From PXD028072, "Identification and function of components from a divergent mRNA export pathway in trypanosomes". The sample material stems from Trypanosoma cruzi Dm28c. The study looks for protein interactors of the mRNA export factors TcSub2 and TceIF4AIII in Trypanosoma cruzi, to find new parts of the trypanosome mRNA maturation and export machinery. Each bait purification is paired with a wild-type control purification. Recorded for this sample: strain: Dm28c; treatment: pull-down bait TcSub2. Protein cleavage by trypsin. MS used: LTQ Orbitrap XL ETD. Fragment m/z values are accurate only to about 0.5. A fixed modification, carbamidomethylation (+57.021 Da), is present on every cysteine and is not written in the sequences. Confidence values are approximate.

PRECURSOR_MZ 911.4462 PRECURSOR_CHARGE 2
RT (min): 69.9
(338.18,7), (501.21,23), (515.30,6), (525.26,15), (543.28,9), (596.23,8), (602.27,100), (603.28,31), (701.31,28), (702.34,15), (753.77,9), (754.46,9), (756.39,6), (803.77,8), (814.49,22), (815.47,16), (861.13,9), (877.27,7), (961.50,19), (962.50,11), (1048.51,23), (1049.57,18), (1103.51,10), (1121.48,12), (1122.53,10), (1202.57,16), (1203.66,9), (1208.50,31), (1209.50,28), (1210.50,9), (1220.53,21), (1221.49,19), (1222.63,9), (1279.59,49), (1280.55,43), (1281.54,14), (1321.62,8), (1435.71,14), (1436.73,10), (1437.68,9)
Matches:
* DTVAGVACSFLVTYYR (99%)
Theoretical neutral mass: 1820.8767 Da | Mass error: +0.6 ppm | Explained intensity: 87% | Bond coverage: 11 of 15 | Neutral mass: 1820.878 Da
Fragment matches:
(338.18,7) <y2+>, (501.21,23) <y3+>, (515.30,6) <a6+>, (525.26,15) <b6-H2O+>, (543.28,9) <b6+>, (596.23,8) <b7-H2O+>, (602.27,100) <y4+>, (603.28,31) <y4+ isotope>, (701.31,28) <y5+>, (702.34,15) <y5+ isotope>, (753.77,9) <y13++>, (754.46,9) <?>, (756.39,6) <b8-H2O+>, (803.77,8) <?>, (814.49,22) <y6+>, (815.47,16) <?>, (861.13,9) <?>, (877.27,7) <?>, (961.50,19) <y7+>, (962.50,11) <y7+ isotope>, (1048.51,23) <y8+>, (1049.57,18) <y8+ isotope>, (1103.51,10) <b11-H2O+>, (1121.48,12) <b11+>, (1122.53,10) <b11+ isotope>, (1202.57,16) <b12-H2O+>, (1203.66,9) <b12-H2O+ isotope>, (1208.50,31) <y9+>, (1209.50,28) <y9+ isotope>, (1210.50,9) <?>, (1220.53,21) <b12+>, (1221.49,19) <b12+ isotope>, (1222.63,9) <?>, (1279.59,49) <y10+>, (1280.55,43) <y10+ isotope>, (1281.54,14) <?>, (1321.62,8) <b13+>, (1435.71,14) <y12+>, (1436.73,10) <y12+ isotope>, (1437.68,9) <?>